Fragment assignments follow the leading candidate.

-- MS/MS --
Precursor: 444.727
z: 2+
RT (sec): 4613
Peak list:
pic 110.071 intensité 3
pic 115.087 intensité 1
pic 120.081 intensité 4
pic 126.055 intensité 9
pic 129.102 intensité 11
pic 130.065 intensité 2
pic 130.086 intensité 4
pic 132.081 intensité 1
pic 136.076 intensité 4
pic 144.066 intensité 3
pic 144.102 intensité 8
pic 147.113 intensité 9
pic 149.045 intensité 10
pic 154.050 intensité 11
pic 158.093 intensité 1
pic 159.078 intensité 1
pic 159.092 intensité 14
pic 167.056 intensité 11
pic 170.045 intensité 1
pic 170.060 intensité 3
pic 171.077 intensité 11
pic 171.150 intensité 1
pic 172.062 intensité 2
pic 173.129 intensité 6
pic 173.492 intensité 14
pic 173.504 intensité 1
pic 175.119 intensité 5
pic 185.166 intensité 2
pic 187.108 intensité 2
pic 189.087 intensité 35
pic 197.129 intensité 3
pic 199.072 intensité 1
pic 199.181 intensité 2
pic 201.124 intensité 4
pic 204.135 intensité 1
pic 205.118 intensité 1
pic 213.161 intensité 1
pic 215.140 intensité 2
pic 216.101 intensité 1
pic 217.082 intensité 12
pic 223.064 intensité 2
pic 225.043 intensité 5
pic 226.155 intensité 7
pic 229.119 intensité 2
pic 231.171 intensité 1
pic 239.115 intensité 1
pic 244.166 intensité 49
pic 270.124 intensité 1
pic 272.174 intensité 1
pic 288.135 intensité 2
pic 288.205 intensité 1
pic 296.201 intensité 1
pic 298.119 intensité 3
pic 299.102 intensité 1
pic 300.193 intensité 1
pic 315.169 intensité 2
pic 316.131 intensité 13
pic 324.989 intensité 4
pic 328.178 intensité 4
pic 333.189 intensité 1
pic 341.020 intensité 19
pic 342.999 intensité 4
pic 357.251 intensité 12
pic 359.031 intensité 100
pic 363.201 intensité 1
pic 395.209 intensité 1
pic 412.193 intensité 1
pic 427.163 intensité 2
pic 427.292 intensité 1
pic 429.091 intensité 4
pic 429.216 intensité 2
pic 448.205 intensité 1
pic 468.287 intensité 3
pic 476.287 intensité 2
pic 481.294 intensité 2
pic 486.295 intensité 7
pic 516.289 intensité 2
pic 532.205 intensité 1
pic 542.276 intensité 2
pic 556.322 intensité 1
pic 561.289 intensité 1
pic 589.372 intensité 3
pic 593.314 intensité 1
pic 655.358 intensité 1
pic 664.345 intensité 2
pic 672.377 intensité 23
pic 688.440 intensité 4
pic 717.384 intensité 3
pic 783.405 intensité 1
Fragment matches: 147.113 (y1 +K) | 244.166 (y2 +P) | 357.251 (y3 +L) | 486.295 (y4 +E) | 672.377 (y5 +W) | 217.082 (b2 +SE) | 532.205 (b4 +WE) | 129.102 (y1-H2O) | 130.086 (y1-NH3) | 226.155 (y2-H2O) | 468.287 (y4-H2O) | 328.178 (y5-NH3++) | 783.405 (y6-H2O) | 199.072 (b2-H2O) | 189.087 (a2) | 429.216 (int(WEL)) | 159.092 (imm. W)
Putative IDs: {"SEWELPK": "99%"}
Formula: C41H61N9O13
Theoretical neutral mass: 887.4389 Da
Bond coverage: 5 of 6
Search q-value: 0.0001
Source protein: Rho GTPase-activating protein 12 (ARHGAP12, Q8IWW6)
Location: 384-390
Species: Homo sapiens
Measured neutral mass: 887.439 Da

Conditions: Derived from Homo sapiens. Sample conditions: material: immortalized podocytes, streptavidin pulldown; treatment: BioID bait Cdc42; genotype: wild type. The protease here was trypsin. Note that the instrument was Orbitrap Fusion.